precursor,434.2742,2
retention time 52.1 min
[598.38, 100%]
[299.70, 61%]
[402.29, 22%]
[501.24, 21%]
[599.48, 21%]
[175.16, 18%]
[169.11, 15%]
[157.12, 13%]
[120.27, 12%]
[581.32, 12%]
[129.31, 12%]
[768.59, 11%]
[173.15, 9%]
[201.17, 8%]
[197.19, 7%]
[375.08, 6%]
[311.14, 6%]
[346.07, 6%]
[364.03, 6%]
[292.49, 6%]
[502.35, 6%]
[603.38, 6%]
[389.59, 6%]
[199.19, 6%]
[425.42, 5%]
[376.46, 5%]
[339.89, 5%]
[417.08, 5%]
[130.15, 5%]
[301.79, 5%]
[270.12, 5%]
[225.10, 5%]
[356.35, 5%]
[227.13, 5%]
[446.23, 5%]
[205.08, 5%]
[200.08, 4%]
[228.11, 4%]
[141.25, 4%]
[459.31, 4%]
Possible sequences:
* VGLPVNLR: 99%
Mods: none
Explained intensity: 63%
Cleavages seen: 6 of 7
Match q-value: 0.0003
Observed mass: 866.534 Da
Residues whose order the peaks leave open: N6-L7
Fragment assignments:
b2	157.12
y1	175.16
y5^2	299.70
y6^2	356.35
y3	402.29
p-H2O^2	425.42
y4	501.24
y4 isotope	502.35
y5-NH3	581.32
y5	598.38
y5 isotope	599.48
y7	768.59

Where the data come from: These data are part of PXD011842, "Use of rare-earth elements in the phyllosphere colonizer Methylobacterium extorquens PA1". Source species: Methylorubrum extorquens PA1. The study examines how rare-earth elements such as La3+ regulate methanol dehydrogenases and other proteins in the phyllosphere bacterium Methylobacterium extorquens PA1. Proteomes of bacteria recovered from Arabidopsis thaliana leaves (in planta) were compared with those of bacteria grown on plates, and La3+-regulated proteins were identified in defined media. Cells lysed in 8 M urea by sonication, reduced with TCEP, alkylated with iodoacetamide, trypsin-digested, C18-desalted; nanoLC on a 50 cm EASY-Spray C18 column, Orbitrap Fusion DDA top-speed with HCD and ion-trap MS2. Experimental condition: strain: PA1; material: bacterial cells. The digest was prepared with trypsin. The measurements used Orbitrap Fusion as the mass spectrometer and HCD for fragmentation. Fragment m/z values are accurate only to about 0.5.